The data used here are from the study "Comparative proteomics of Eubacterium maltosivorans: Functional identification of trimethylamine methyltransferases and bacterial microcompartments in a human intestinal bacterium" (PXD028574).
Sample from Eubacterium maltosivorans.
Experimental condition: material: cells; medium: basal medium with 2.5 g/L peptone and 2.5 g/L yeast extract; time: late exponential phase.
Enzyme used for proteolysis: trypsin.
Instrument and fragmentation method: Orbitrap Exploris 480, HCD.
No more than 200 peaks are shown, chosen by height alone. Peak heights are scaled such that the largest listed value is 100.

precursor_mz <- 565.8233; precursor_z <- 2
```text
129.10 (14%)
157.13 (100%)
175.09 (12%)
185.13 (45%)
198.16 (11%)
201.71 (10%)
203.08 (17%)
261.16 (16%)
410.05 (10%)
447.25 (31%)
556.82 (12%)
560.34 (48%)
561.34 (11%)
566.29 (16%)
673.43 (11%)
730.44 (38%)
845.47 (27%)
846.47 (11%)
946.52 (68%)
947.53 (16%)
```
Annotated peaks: 261.16 is y3 | 447.25 is y5 | 560.34 is y6 | 730.44 is y8 | 845.47 is y9 | 946.52 is y10 | 185.13 is b2 | 129.10 is y1-H2O | 157.13 is a2 | 556.82 is p-H2O++ | 561.34 is y6 iso1 | 846.47 is y9 iso1 | 947.53 is y10 iso1
Candidate: ALTDGIISVGGK (confidence 0.99)
Molecular formula: C49H87N13O17
Monoisotopic mass: 1129.6343 Da
Precursor mass error: -2.0 ppm
Cleavages seen: 6 of 11
From protein: Phosphoglucosamine mutase (glmM, A0A4P9C6U3)
Taxon: Eubacterium maltosivorans
Precursor neutral mass: 1129.632 Da
Stretches of unproven order: A1-L2, G5-I6, S8-V9, G10-K12